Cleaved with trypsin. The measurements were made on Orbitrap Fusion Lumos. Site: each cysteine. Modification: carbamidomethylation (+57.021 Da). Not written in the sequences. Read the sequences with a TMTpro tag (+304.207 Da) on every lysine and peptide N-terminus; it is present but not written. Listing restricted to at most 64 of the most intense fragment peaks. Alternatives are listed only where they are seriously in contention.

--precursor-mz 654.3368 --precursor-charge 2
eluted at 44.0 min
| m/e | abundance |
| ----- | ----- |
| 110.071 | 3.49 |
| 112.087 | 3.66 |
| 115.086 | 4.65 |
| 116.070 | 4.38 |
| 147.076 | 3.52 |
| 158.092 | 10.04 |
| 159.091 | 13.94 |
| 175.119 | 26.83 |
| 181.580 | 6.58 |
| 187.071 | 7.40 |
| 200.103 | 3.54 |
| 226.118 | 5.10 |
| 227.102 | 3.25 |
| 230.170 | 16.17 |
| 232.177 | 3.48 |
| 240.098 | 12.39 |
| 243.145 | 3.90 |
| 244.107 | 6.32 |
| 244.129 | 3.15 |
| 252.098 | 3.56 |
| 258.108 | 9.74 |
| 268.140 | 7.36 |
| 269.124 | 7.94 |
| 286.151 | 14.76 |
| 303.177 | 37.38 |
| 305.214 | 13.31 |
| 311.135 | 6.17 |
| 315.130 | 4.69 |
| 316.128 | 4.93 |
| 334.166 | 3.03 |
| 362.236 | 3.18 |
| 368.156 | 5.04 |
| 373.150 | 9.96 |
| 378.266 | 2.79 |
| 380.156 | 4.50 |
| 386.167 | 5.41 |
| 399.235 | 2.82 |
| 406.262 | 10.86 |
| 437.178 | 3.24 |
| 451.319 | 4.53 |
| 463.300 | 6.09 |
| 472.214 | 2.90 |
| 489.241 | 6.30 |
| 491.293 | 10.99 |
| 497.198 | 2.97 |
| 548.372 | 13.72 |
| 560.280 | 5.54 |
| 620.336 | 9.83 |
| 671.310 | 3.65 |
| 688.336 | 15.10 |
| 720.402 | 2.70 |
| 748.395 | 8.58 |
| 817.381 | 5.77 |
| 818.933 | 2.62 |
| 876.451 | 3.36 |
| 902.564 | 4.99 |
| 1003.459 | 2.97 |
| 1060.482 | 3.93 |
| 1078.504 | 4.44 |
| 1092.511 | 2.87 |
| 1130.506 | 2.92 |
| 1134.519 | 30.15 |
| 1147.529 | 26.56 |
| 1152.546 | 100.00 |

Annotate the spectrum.
y2 at 303.177, y1 at 175.119, y6 at 688.336, y2-17 at 286.151, imm(W) at 159.091, whole tag at 305.214, internal-AGE-18 at 240.098, b1 at 491.293, y1-17 at 158.092, b2 at 620.336, internal-AGE at 258.108, b3 at 748.395, y4 at 489.241, a1 at 463.300, y7 at 817.381, y5 at 560.280, internal-EQAG at 386.167, internal-GEQ at 315.130, imm(R-17) at 112.087, y6-17 at 671.310, b5 at 876.451, y4-17 at 472.214, a3 at 720.402

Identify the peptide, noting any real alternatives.
WEQAGEQR
Confidence in the match: high, 99%
Not ruled out: none found

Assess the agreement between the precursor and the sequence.
By calculation the m/z is 654.3368, which means an error of 0.0 ppm.

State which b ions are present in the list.
b1, b2, b3 and b5.

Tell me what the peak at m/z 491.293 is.
m/z 491.293 represents b1, namely the first residue (W), charge 1+.

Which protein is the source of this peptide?
Nestin (Nes, Q6P5H2), residues 1568 to 1575.